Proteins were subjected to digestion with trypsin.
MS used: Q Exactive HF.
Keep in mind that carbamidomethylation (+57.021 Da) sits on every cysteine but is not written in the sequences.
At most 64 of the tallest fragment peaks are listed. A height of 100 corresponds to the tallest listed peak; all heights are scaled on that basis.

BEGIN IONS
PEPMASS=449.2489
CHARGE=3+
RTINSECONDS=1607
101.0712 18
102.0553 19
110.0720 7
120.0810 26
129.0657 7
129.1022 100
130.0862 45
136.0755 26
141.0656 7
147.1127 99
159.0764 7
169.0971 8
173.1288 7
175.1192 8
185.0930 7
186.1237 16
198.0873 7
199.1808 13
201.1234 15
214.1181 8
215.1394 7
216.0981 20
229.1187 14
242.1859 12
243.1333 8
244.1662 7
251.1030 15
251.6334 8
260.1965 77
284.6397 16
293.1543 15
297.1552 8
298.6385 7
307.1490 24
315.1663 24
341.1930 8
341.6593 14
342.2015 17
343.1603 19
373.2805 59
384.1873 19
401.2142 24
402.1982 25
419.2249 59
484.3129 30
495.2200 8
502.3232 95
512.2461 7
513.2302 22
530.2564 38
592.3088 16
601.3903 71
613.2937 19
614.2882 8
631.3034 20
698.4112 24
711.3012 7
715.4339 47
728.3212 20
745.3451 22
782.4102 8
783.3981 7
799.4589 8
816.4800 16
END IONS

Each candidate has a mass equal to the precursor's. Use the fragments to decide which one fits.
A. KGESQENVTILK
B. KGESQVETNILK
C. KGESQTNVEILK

Choose C, KGESQTNVEILK. Count the b and y ions that match: 8 for A, 9 for B and 13 for C.

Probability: 99%
Ion assignments:
129.1022  y1-H2O
147.1127  y1
502.3232  y4
260.1965  y2
601.3903  y5
373.2805  y3
715.4339  y6
130.0862  y1-NH3
530.2564  b5
484.3129  y4-H2O
402.1982  b4
307.1490  b6-H2O(2+)
315.1663  b3
698.4112  y6-NH3
745.3451  b7
513.2302  b5-NH3
728.3212  b7-NH3
631.3034  b6
216.0981  internal SQ
384.1873  b4-H2O
613.2937  b6-H2O
102.0553  imm(E)
343.1603  internal NVE
101.0712  imm(Q)
342.2015  internal VEI
186.1237  b2
816.4800  y7
201.1234  internal VE-CO
229.1187  internal VE
242.1859  y2-H2O
214.1181  internal NV
297.1552  b3-H2O
243.1333  internal EI
169.0971  b2-NH3
799.4589  y7-NH3
198.0873  internal SQ-H2O
512.2461  b5-H2O
215.1394  internal EI-CO